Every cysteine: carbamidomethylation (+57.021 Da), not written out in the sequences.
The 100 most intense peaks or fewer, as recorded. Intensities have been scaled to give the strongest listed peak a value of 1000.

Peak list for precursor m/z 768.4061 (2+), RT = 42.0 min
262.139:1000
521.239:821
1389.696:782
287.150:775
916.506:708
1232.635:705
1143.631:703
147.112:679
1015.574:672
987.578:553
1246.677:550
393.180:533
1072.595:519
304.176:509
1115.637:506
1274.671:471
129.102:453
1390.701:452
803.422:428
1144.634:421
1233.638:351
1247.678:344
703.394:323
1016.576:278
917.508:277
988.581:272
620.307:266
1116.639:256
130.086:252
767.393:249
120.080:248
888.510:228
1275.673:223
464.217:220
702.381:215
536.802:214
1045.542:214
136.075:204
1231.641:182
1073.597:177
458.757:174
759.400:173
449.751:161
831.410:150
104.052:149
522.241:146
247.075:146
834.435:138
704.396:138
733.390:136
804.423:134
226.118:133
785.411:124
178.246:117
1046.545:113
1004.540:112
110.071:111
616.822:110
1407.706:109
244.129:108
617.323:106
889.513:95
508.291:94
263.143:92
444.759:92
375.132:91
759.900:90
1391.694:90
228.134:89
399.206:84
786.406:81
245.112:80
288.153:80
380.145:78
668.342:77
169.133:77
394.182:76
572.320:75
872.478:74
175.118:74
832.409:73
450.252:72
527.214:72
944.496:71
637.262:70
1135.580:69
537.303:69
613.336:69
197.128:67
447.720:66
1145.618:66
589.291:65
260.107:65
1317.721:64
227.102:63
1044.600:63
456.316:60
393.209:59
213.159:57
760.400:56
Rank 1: FRPMGLTLVGAMDK
Assignment confidence: almost certain, 99%
Precursor error: -1.5 ppm
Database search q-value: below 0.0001
Measured neutral mass: 1534.798 Da
Order taken from the database: F1-R2
Fragment matches: 262.139 y2, 521.239 y5, 1389.696 b13, 287.150 b2-17, 916.506 b8, 1232.635 y12, 1143.631 b11, 147.112 y1, 1015.574 b9, 987.578 a9, 1246.677 a12, 393.180 y3, 1072.595 b10, 304.176 b2, 1115.637 a11, 1274.671 b12, 129.102 y1-18, 1390.701 b13 13C, 803.422 b7, 1144.634 b11 13C, 1233.638 y12 13C, 1247.678 a12 13C, 1016.576 b9 13C, 917.508 b8 13C, 988.581 a9 13C, 620.307 y6, 1116.639 a11 13C, 130.086 y1-17, 120.080 imm. F, 888.510 a8, 1275.673 b12 13C, 464.217 y4, 702.381 b6, 536.802 b10^2, 1073.597 b10 13C, 458.757 b8^2, 759.400 precursor-18^2, 449.751 b8-18^2, 104.052 imm. M, 522.241 y5 13C, 247.075 internal MD, 834.435 y8, 733.390 y7, 804.423 b7 13C, 785.411 b7-18, 1004.540 y10, 616.822 y12^2, 244.129 y2-18, 617.323 y12^2 13C, 889.513 a8 13C, 508.291 b9^2, 263.143 y2 13C, 375.132 internal GAMD, 759.900 precursor-18^2 13C, 1391.694 b13 13C2, 228.134 internal VGA, 399.206 internal PMGL, 245.112 y2-17, 288.153 b2-17 13C, 394.182 y3 13C, 572.320 b11^2, 450.252 b8-18^2 13C, 1135.580 y11, 537.303 b10^2 13C, 613.336 internal PMGLTL, 589.291 b5, 260.107 internal GAM, 1044.600 a10, 393.209 b7-18^2, 213.159 internal LV, 760.400 precursor-18^2 13C2

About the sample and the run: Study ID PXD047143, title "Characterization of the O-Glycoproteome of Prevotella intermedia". The material is from Prevotella intermedia ATCC 25611 = DSM 20706. Experimental condition: strain: ATCC 25611. Digestion was done with trypsin. The instrument in this experiment was Orbitrap Fusion Lumos.